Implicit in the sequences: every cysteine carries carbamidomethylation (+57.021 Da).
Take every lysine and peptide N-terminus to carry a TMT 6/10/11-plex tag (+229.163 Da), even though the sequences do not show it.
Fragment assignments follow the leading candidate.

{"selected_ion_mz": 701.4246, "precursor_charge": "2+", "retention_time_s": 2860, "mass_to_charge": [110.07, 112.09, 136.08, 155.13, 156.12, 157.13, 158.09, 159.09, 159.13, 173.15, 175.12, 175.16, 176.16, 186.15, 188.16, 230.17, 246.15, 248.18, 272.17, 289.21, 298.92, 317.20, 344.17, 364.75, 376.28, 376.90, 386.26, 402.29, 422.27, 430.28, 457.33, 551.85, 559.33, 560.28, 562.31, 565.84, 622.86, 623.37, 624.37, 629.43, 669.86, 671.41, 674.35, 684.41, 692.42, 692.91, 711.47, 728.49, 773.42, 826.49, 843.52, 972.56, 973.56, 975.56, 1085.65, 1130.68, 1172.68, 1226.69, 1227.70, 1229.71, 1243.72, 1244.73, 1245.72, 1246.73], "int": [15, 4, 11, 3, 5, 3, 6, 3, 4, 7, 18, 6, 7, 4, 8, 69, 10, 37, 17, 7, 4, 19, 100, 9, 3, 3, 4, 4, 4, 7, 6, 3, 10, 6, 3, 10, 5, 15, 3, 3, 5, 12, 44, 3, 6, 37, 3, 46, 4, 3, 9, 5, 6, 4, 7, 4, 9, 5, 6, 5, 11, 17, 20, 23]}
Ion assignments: 175.12 [y1 +R], 272.17 [y2 +P], 629.43 [y3 +K], 728.49 [y4 +V], 364.75 [y4²⁺], 843.52 [y5 +D], 422.27 [y5²⁺], 972.56 [y6 +E], 1085.65 [y7 +L], 317.20 [b1 +S], 430.28 [b2 +L], 559.33 [b3 +E], 674.35 [b4 +D], 773.42 [b5 +V], 1130.68 [b6 +K], 565.84 [b6²⁺], 158.09 [y1-NH3], 711.47 [y4-NH3], 826.49 [y5-NH3], 289.21 [a1], 402.29 [a2], 692.42 [prec-H2O²⁺], 692.91 [prec-NH3²⁺], 112.09 [immonium R-NH3], 230.17 [cleaved tag], 973.56 [y6 M+1]
Interpretation: SLEDVKPR - 99%
Calculated mass: 1400.8393 Da
Cleavages seen: 7 of 7
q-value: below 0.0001
From protein: Protein PRRC2C (Prrc2c, Q3TLH4)
Position in protein: 853-860
Observed mass: 1400.835 Da
Order not fixed by the main ion series: none

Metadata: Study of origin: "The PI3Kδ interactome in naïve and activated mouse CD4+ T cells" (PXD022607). Source organism: Mus musculus. Sample details: material: CD4+ T cell blasts; extract: streptavidin affinity purification; mixed: p110δ-AviTag vs control pull-down, unstimulated vs TCR-stimulated. Digestion protease: trypsin. Tandem mass spectra were obtained on Q Exactive Plus by means of HCD fragmentation.